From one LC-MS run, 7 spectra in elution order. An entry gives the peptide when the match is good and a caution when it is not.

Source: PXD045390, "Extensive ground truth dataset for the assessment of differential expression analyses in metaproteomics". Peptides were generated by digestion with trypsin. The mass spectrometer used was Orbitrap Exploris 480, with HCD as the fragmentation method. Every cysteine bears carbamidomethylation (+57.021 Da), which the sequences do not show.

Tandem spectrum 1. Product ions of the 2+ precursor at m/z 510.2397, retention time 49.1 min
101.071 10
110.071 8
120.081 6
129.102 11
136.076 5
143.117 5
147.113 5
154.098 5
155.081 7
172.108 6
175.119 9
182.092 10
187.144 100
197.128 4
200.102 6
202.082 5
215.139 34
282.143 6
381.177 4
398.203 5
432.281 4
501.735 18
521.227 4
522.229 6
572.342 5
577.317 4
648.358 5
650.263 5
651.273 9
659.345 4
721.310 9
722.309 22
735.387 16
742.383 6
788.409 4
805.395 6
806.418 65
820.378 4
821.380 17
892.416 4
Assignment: QAVAECWR
Chance of being right: 0.99
Elemental formula: C43H66N14O13S
Order not shown by the fragments: Q1-A2, C6-W7
Fragment annotation: 175.119 y1, 521.227 y3, 650.263 y4, 721.310 y5, 820.378 y6, 200.102 b2, 182.092 b2-H2O, 282.143 b3-NH3, 101.071 a1, 172.108 a2

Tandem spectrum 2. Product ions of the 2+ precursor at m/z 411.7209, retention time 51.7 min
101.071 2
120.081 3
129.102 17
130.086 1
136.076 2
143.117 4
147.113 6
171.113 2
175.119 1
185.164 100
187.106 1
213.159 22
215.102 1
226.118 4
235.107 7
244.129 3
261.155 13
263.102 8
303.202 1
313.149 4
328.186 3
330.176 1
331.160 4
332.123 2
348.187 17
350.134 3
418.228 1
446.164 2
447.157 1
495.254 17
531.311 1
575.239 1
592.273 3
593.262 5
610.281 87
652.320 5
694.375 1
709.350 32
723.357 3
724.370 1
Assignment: LVDFSNK
Chance of being right: 0.99
Elemental formula: C37H59N9O12
Order not shown by the fragments: none
Fragment annotation: 147.113 y1, 261.155 y2, 348.187 y3, 495.254 y4, 610.281 y5, 709.350 y6, 213.159 b2, 328.186 b3, 129.102 y1-H2O, 130.086 y1-NH3, 244.129 y2-NH3, 330.176 y3-H2O, 331.160 y3-NH3, 592.273 y5-H2O, 185.164 a2, 187.106 int(VD-CO), 215.102 int(VD), 235.107 int(FS), 263.102 int(DF), 332.123 int(DFS-H2O), 350.134 int(DFS), 120.081 immonium F

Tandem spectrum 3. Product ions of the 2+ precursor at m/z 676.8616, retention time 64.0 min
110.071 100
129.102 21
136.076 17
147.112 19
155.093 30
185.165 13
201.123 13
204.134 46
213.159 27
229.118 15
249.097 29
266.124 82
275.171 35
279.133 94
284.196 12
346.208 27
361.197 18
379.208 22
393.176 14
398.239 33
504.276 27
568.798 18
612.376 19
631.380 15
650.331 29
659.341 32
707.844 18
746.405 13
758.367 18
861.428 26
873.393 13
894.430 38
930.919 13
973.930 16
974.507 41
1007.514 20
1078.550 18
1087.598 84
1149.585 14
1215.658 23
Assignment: HQLLDDTALAAGK
Chance of being right: 0.99
Elemental formula: C58H97N17O20
Order not shown by the fragments: T7-A8
Fragment annotation: 147.112 y1, 204.134 y2, 275.171 y3, 346.208 y4, 631.380 y7, 746.405 y8, 861.428 y9, 974.507 y10, 1087.598 y11, 1215.658 y12, 266.124 b2, 379.208 b3, 894.430 b8, 1007.514 b9, 1078.550 b10, 1149.585 b11, 129.102 y1-H2O, 249.097 b2-NH3, 361.197 b3-H2O, 201.123 int(LD-CO), 229.118 int(LD), 110.071 immonium H

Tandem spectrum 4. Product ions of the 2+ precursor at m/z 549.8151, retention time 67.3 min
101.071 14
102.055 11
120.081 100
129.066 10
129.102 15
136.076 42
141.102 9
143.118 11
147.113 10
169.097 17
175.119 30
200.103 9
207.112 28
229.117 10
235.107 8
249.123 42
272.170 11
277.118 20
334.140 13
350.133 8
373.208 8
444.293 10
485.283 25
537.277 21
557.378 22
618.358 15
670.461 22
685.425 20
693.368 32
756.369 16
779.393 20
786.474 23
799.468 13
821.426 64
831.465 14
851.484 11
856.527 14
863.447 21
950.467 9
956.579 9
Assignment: GANGEIIVAVR
Chance of being right: 0.99
Elemental formula: C47H83N15O15
Order not shown by the fragments: G1-A2, G4-E5, V8-V10
Fragment annotation: 175.119 y1, 444.293 y4, 557.378 y5, 670.461 y6, 856.527 y8, 129.066 b2, 101.071 a2, 102.055 immonium E
Probably mixed in: FEGAGVSFGAR, charge 2, m/z 549.27; its peaks: 277.118 b2, 334.140 b3, 537.277 y5, 693.368 y7, 821.426 y9, 950.467 y10

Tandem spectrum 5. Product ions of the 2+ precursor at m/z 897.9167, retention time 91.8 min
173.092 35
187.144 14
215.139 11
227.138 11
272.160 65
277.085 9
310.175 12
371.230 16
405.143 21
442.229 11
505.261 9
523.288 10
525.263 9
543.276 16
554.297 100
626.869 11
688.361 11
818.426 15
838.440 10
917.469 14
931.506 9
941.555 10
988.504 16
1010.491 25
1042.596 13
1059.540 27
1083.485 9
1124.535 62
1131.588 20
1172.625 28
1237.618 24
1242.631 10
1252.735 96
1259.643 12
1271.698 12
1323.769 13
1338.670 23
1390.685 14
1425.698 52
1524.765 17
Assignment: M(+15.99)EQMQAEIAELTAEGK
Chance of being right: 0.90
Elemental formula: C73H123N19O29S2
Order not shown by the fragments: M1-E2, A6-E7, A9-L11, T12-K16
Fragment annotation: 505.261 y5, 818.426 y8, 931.506 y9, 1131.588 y11, 1259.643 y12, 1390.685 y13, 277.085 b2, 405.143 b3, 1242.631 y12-NH3
Probably mixed in: TAVVSTINGDANVPFYK, charge 2, m/z 898.46; its peaks: 173.092 b2, 272.160 b3, 310.175 y2, 371.230 b4, 554.297 y4, 838.440 y7, 1010.491 y9, 1124.535 y10, 1237.618 y11, 1338.670 y12, 1425.698 y13, 1524.765 y14

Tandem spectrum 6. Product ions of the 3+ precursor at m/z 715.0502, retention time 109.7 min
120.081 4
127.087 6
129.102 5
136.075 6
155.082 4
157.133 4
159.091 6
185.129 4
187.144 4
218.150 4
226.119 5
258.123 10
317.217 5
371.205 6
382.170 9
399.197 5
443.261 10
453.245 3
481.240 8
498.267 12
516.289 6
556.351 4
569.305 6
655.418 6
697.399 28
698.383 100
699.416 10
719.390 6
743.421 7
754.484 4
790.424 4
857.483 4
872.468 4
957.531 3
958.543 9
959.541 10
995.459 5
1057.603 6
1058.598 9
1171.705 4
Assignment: TAAEQLLIASATTEGGIGGNLR
Chance of being right: 0.60
Fragment annotation: 516.289 y5, 743.421 y8, 872.468 y9, 155.082 b2-H2O, 226.119 b3-H2O

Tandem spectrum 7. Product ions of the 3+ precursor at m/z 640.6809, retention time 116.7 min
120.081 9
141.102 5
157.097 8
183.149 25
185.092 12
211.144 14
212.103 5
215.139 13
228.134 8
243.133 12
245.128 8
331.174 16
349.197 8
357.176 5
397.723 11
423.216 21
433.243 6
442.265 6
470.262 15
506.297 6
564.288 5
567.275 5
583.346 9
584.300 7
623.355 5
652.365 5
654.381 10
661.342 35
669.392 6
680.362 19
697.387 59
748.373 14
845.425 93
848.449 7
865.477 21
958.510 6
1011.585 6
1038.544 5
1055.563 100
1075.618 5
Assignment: LEGGLINPAPLPSPFNAGR
Chance of being right: 0.99
Elemental formula: C87H138N24O25
Order not shown by the fragments: L1-E2, P8-A9, F15-R19
Fragment annotation: 564.288 y5, 661.342 y6, 331.174 y6²⁺, 748.373 y7, 845.425 y8, 423.216 y8²⁺, 958.510 y9, 1055.563 y10, 243.133 b2, 357.176 b4, 470.262 b5, 583.346 b6, 697.387 b7, 865.477 b9, 1075.618 b11, 1038.544 y10-NH3, 680.362 b7-NH3, 848.449 b9-NH3, 215.139 a2, 442.265 a5, 669.392 a7, 157.097 int(PS-CO), 183.149 int(PL-CO), 185.092 int(PS), 211.144 int(PL), 212.103 int(NP), 228.134 int(IN), 245.128 int(PF), 120.081 immonium F